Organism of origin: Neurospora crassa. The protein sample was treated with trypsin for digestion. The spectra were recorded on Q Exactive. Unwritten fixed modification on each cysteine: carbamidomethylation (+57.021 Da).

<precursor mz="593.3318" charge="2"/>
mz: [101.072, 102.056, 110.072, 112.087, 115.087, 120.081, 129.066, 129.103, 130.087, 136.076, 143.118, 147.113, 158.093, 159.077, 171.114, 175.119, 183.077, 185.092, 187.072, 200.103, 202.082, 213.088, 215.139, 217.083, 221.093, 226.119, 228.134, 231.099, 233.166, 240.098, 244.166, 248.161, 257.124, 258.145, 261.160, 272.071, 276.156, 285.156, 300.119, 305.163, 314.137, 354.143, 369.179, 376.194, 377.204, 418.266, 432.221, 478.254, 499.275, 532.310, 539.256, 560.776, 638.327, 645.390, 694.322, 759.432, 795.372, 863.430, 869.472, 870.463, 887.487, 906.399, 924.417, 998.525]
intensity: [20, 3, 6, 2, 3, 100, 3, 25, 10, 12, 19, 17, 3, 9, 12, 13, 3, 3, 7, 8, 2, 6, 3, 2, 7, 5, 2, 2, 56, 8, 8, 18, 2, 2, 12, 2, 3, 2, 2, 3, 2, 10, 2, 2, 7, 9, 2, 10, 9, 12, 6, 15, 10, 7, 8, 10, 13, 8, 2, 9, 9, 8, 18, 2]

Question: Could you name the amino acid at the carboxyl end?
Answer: Residue: lysine (K).

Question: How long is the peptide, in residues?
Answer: The peptide is 11 residues long.

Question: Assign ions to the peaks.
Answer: 147.113 [y1 +K]; 248.161 [y2 +T]; 418.266 [y4 +GI]; 532.310 [y5 +N]; 645.390 [y6 +L]; 759.432 [y7 +N]; 887.487 [y8 +Q]; 171.114 [b2 +VA]; 129.103 [y1-H2O]; 130.087 [y1-NH3]; 258.145 [y5-NH3 2+]; 869.472 [y8-H2O]; 870.463 [y8-NH3]; 998.525 [y9-NH3]; 499.275 [y9-H2O 2+]; 143.118 [a2]; 285.156 [internal-LNG]; 101.072 [immonium Q]

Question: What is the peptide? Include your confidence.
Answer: VAQQNLNGITK
Conf.: very strong, 99%

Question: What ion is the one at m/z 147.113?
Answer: The signal at m/z 147.113 corresponds to y1, namely the last residue (K), charge 1+.

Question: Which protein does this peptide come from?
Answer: Orotidine 5'-phosphate decarboxylase (pyr-4, P05035), residues 288 to 298.

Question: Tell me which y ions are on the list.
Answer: y1, y2, y4, y5, y6, y7 and y8.

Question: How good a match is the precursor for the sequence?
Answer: Taking 593.3329 as the calculated m/z, the error equals -1.9 ppm.